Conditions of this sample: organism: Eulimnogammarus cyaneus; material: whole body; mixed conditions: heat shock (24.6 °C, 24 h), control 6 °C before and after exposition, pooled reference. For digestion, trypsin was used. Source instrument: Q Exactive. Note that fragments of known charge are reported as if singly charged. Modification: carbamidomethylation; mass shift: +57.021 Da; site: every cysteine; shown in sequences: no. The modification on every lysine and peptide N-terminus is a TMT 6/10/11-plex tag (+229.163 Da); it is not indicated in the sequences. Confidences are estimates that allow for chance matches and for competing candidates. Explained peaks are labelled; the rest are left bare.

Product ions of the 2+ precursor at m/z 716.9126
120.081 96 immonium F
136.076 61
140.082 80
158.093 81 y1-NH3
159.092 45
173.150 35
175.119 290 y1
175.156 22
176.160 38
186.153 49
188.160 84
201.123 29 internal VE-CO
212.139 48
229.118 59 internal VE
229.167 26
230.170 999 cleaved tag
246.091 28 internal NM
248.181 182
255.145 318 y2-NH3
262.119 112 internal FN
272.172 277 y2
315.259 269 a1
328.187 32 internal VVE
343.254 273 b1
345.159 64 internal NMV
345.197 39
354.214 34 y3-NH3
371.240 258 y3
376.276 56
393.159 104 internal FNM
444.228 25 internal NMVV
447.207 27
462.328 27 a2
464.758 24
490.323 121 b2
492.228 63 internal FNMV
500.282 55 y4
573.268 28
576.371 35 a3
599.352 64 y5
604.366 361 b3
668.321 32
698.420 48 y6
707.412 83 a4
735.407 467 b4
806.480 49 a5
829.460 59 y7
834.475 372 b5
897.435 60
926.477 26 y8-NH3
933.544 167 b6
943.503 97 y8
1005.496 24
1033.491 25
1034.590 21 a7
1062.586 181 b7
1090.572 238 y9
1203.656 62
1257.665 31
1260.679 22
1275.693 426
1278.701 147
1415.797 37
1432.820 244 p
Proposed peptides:
1. IFNMVVEVPR	firm, 99%
PTMs: only the fixed ones | Monoisotopic mass: 1431.8111 Da | Error: -0.3 ppm | Intensity explained: 78% | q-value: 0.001 | Stretches of unproven order: none